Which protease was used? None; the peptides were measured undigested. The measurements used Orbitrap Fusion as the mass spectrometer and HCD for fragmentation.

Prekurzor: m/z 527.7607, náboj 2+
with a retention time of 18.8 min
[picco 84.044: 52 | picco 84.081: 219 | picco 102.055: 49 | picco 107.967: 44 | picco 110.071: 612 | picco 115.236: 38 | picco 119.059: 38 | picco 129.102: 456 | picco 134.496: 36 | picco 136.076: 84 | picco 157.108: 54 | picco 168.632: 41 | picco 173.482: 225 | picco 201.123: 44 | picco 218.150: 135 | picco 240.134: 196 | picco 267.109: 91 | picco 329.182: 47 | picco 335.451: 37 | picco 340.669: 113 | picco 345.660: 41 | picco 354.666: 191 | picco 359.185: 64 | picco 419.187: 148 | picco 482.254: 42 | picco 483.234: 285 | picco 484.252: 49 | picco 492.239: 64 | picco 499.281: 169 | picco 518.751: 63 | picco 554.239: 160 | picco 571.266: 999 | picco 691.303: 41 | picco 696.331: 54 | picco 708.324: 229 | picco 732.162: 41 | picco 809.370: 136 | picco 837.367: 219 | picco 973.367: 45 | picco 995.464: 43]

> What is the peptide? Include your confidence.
{"RMAPDHEKA": "confident, 98%"}

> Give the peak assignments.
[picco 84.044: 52 [E-H2O immonium] | picco 84.081: 219 [K-NH3 immonium] | picco 102.055: 49 [E immonium] | picco 107.967: 44 [unknown] | picco 110.071: 612 [H immonium] | picco 115.236: 38 [unknown] | picco 119.059: 38 [unknown] | picco 129.102: 456 [unknown] | picco 134.496: 36 [unknown] | picco 136.076: 84 [unknown] | picco 157.108: 54 [unknown] | picco 168.632: 41 [unknown] | picco 173.482: 225 [unknown] | picco 201.123: 44 [y(2)-NH3+] | picco 218.150: 135 [y(2)+] | picco 240.134: 196 [unknown] | picco 267.109: 91 [internal HE] | picco 329.182: 47 [y(3)-H2O+] | picco 335.451: 37 [unknown] | picco 340.669: 113 [unknown] | picco 345.660: 41 [b(6)-H2O++] | picco 354.666: 191 [b(6)++] | picco 359.185: 64 [b(3)+] | picco 419.187: 148 [b(7)++] | picco 482.254: 42 [unknown] | picco 483.234: 285 [b(8)++] | picco 484.252: 49 [y(4)+] | picco 492.239: 64 [unknown] | picco 499.281: 169 [unknown] | picco 518.751: 63 [precursor-H2O++] | picco 554.239: 160 [b(5)-NH3+] | picco 571.266: 999 [b(5)+] | picco 691.303: 41 [b(6)-NH3+] | picco 696.331: 54 [y(6)+] | picco 708.324: 229 [b(6)+] | picco 732.162: 41 [unknown] | picco 809.370: 136 [a(7)+] | picco 837.367: 219 [b(7)+] | picco 973.367: 45 [unknown] | picco 995.464: 43 [unknown]]